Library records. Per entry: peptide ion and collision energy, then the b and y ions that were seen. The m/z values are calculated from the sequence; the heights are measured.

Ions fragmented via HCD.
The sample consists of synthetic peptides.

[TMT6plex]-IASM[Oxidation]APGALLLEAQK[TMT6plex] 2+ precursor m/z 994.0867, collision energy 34
	343.254[100] <b1>
	376.276[70] <y1>
	414.291[70] <b2>
	501.323[56] <b3>
	504.334[46] <y2>
	575.371[80] <y3>
	634.892[9] <y10^2>
	648.359[42] <b4>
	670.411[1] <y11^2>
	704.414[40] <y4>
	719.396[55] <b5>
	817.498[30] <y5>
	873.470[3] <b7>
	930.582[23] <y6>
	944.507[14] <b8>
	1043.666[14] <y7>
	1057.591[10] <b9>
	1114.703[5] <y8>
	1170.675[6] <b10>
	1171.725[9] <y9>
	1268.778[65] <y10>
	1283.760[4] <b11>
	1339.815[13] <y11>
	1412.802[3] <b12>
	1483.839[1] <b13>
	1486.850[1] <y12>
	1573.882[1] <y13>
	1644.919[2] <y14>

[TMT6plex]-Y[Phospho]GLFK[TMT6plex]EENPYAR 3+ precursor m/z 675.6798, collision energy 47
	175.119[100] <y1>
	246.156[14] <y2>
	409.219[5] <y3>
	473.200[22] <b1>
	506.272[47] <y4>
	530.221[29] <b2>
	574.320[31] <b5^2>
	620.315[28] <y5>
	638.841[23] <b6^2>
	643.305[32] <b3>
	703.362[14] <b7^2>
	749.358[21] <y6>
	760.384[22] <b8^2>
	790.374[20] <b4>
	878.400[9] <y7>

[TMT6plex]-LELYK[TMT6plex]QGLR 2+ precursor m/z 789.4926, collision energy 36
	175.119[91] <y1>
	343.254[83] <b1>
	345.224[20] <y3>
	472.297[88] <b2>
	473.283[25] <y4>
	497.306[10] <y6^2>
	553.355[15] <b5^2>
	553.848[51] <y7^2>
	585.381[40] <b3>
	617.384[23] <b6^2>
	618.369[16] <y8^2>
	645.895[34] <b7^2>
	702.437[55] <b8^2>
	748.444[30] <b4>
	830.541[27] <y5>
	993.604[35] <y6>
	1105.702[16] <b5>
	1106.688[76] <y7>
	1233.761[16] <b6>
	1235.731[100] <y8>
	1290.782[21] <b7>
	1403.866[80] <b8>

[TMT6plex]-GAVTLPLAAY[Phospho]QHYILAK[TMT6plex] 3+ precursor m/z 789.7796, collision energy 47
	287.192[14] <b1>
	358.229[34] <b2>
	376.276[59] <y1>
	447.313[36] <y2>
	457.297[41] <b3>
	558.345[89] <b4>
	560.397[30] <y3>
	671.429[100] <b5>
	673.481[18] <y4>
	768.482[5] <b6>
	836.544[9] <y5>
	881.566[10] <b7>
	952.603[6] <b8>
	1023.640[6] <b9>

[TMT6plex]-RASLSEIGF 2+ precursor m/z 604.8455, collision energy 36
	166.086[20] <y1>
	223.108[19] <y2>
	329.216[2] <b4^2>
	336.192[2] <y3>
	372.732[9] <b5^2>
	386.271[3] <b1>
	437.253[100] <b6^2>
	493.795[16] <b7^2>
	522.306[16] <b8^2>
	544.340[1] <b3>
	657.424[3] <b4>
	744.457[8] <b5>
	873.499[81] <b6>
	986.583[7] <b7>
	1043.605[8] <b8>

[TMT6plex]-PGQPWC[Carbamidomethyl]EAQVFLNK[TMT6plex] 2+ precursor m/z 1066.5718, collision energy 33
	376.276[30] <y1>
	384.244[16] <b2>
	490.319[33] <y2>
	512.303[100] <b3>
	603.403[20] <y3>
	609.356[3] <b4>
	750.471[28] <y4>
	795.435[10] <b5>
	810.924[2] <y11^2>
	849.540[11] <y5>
	955.466[6] <b6>
	977.598[7] <y6>
	1048.635[10] <y7>
	1084.508[11] <b7>
	1155.545[7] <b8>
	1177.678[5] <y8>
	1283.604[10] <b9>
	1337.708[6] <y9>
	1382.672[9] <b10>
	1523.788[1] <y10>
	1529.741[5] <b11>
	1620.841[15] <y11>
	1642.825[2] <b12>
	1756.868[2] <b13>

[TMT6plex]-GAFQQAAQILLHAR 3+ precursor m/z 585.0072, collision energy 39
	120.081[20] <Imm-F>
	175.119[19] <y1>
	192.111[6] <y3^2>
	246.156[14] <y2>
	248.653[3] <y4^2>
	287.192[2] <b1>
	305.195[3] <y5^2>
	358.229[53] <b2>
	361.737[3] <y6^2>
	383.215[29] <y3>
	461.285[2] <y8^2>
	496.299[42] <y4>
	505.297[100] <b3>
	609.383[66] <y5>
	633.356[81] <b4>
	722.467[43] <y6>
	761.414[29] <b5>
	832.451[18] <b6>
	850.526[41] <y7>
	903.489[16] <b7>
	921.563[36] <y8>
	992.600[17] <y9>
	1031.547[10] <b8>
	1120.659[4] <y10>
	1144.631[2] <b9>

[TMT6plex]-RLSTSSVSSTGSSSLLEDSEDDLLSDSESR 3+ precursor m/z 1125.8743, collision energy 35
	175.119[24] <y1>
	262.151[48] <y2>
	386.271[10] <b1>
	431.253[17] <b6^2>
	478.226[100] <y4>
	480.787[5] <b7^2>
	524.303[25] <b8^2>
	567.819[16] <b9^2>
	593.253[16] <y5>
	618.343[14] <b10^2>
	646.854[27] <b11^2>
	680.285[62] <y6>
	690.370[38] <b12^2>
	733.886[26] <b13^2>
	777.402[79] <b14^2>
	793.369[45] <y7>
	833.944[40] <b15^2>
	861.499[17] <b6>
	890.486[24] <b16^2>
	906.453[84] <y8>
	955.007[13] <b17^2>
	960.568[24] <b7>
	1012.521[21] <b18^2>
	1021.480[50] <y9>
	1047.600[17] <b8>
	1134.632[13] <b9>
	1136.507[29] <y10>
	1235.585[18] <b22^2>
	1265.549[15] <y11>
	1292.701[9] <b11>
	1352.581[60] <y12>
	1379.733[9] <b12>
	1467.608[42] <y13>
	1553.797[13] <b14>
	1596.651[38] <y14>
	1666.881[9] <b15>
	1709.735[27] <y15>

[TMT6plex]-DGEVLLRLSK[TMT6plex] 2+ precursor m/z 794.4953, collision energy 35
	345.197[16] <b1>
	376.276[10] <y1>
	402.219[4] <b2>
	423.292[1] <y5^2>
	463.308[9] <y2>
	479.834[3] <y6^2>
	506.803[4] <b7^2>
	529.368[15] <y7^2>
	531.261[19] <b3>
	563.345[1] <b8^2>
	576.392[13] <y3>
	606.861[3] <b9^2>
	622.400[100] <y9^2>
	630.330[13] <b4>
	732.493[3] <y4>
	743.414[12] <b5>
	845.577[3] <y5>
	856.498[6] <b6>
	958.661[3] <y6>
	1012.599[3] <b7>
	1057.729[5] <y7>
	1212.715[2] <b9>
	1243.794[10] <y9>

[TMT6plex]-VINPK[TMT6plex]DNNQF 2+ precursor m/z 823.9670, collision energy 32
	294.145[3] <y2>
	329.239[61] <b1>
	442.323[38] <b2>
	505.842[14] <b5^2>
	556.366[48] <b3>
	563.355[100] <b6^2>
	620.377[13] <b7^2>
	677.398[30] <b8^2>
	741.427[58] <b9^2>
	994.516[7] <y6>
	1010.676[3] <b5>
	1091.568[76] <y7>
	1125.703[7] <b6>
	1205.611[45] <y8>
	1239.746[4] <b7>
	1318.695[49] <y9>
	1353.789[3] <b8>